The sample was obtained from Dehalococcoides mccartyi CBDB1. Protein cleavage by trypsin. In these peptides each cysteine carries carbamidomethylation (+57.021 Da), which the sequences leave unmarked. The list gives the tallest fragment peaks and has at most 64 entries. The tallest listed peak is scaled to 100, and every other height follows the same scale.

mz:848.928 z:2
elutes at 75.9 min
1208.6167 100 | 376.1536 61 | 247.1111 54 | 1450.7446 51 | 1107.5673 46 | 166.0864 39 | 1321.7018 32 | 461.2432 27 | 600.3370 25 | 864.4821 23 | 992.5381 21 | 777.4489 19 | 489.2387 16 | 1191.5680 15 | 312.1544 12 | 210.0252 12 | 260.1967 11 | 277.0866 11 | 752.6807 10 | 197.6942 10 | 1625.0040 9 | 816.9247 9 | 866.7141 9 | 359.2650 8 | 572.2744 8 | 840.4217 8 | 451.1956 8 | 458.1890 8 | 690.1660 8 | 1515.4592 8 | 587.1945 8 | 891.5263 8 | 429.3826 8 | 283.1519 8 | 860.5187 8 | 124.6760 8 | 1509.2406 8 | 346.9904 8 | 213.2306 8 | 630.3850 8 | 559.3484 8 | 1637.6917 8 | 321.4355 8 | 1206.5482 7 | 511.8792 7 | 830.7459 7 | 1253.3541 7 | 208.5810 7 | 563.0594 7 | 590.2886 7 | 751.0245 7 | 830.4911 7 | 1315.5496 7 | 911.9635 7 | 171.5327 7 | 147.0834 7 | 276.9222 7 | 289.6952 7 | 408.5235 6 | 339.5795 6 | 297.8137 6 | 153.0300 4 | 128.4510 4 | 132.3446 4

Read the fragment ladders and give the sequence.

Precursor record: m/z 848.928 | charge 2+ | neutral mass 1695.841 Da.

y ions in order from the C-terminus, measured from water plus a proton (19.018):
y2 260.1967: +241.1789 = a gap that fits K + L/I (order open)
y3 359.2650: +99.0683 = V
y5 559.3484: +200.0834 = a gap that fits A + E (order open)
y6 630.3850: +71.0366 = A
y7 777.4489: +147.0639 = F
y8 864.4821: +87.0332 = S
y9 992.5381: +128.0560 = Q
y10 1107.5673: +115.0292 = D
y11 1208.6167: +101.0494 = T
y12 1321.7018: +113.0851 = L/I
y13 1450.7446: +129.0428 = E
Interval from the last y ion to the full peptide (MH+): 246.10 = a gap that fits M(+15.99) + V (order open)

b series, reading in from the N-terminus, initial value a proton (1.007):
b2 247.1111: +246.1038 = a gap that fits M(+15.99) + V (order open)
b3 376.1536: +129.0425 = E
b4 489.2387: +113.0851 = L/I
b5 590.2886: +101.0499 = T

From these steps alone: [246.1038]ELTDQSFA[200.0834]V[241.1789]. Any L could be I.

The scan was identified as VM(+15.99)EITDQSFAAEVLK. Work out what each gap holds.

VM(+15.99) weighs 246.104, for the gap of 246.1038.
AE weighs 200.080, for the gap of 200.0834.
LK weighs 241.179, for the gap of 241.1789.
The whole peptide comes to 1695.839 Da, against 1695.841 measured.

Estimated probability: 99%
Identified fragments:
247.1111  b2
260.1967  y2
277.0866  internal-M(+15.99)E
312.1544  b3-CH4SO
359.2650  y3
376.1536  b3
461.2432  a4
489.2387  b4
559.3484  y5
572.2744  b5-H2O
590.2886  b5
630.3850  y6
777.4489  y7
816.9247  precursor-CH4SO²⁺
840.4217  precursor-NH3²⁺
864.4821  y8
992.5381  y9
1107.5673  y10
1208.6167  y11
1321.7018  y12
1450.7446  y13